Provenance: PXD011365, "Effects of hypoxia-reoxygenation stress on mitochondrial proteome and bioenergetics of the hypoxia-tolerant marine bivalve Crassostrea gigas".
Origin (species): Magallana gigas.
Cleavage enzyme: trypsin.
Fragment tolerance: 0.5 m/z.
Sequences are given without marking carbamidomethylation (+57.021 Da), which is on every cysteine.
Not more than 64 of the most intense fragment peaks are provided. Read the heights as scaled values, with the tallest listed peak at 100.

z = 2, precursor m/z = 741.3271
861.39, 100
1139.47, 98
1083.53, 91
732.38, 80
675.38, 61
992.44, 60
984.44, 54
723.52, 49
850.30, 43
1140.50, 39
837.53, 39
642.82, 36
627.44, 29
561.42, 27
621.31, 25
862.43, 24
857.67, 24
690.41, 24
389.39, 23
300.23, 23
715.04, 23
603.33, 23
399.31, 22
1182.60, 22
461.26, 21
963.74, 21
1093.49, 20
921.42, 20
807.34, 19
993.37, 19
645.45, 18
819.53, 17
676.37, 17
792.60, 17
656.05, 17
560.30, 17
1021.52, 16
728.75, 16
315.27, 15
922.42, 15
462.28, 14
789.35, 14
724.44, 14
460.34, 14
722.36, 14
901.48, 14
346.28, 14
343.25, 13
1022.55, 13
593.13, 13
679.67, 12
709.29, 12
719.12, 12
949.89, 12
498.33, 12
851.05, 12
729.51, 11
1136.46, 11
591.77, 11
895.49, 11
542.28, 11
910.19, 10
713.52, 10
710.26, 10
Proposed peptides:
1) GEGVFMWDVDGNR 99%
Mods: none
Precursor mass error: -0.6 ppm
Matched intensity: 44%
Bond coverage: 7 of 12
Observed mass: 1480.640 Da
Matched peaks:
* 315.27 = a4
* 343.25 = b4
* 346.28 = y3
* 461.26 = y4
* 542.28 = y5-H2O
* 560.30 = y5
* 603.33 = b6-H2O
* 621.31 = b6
* 675.38 = y6
* 676.37 = y6 iso1
* 732.38 = parent-H2O++
* 789.35 = b7-H2O
* 807.34 = b7
* 861.39 = y7
* 862.43 = y7 iso1
* 992.44 = y8
* 993.37 = y8 iso1
* 1021.52 = b9
* 1022.55 = b9 iso1
* 1136.46 = b10
* 1139.47 = y9
* 1140.50 = y9 iso1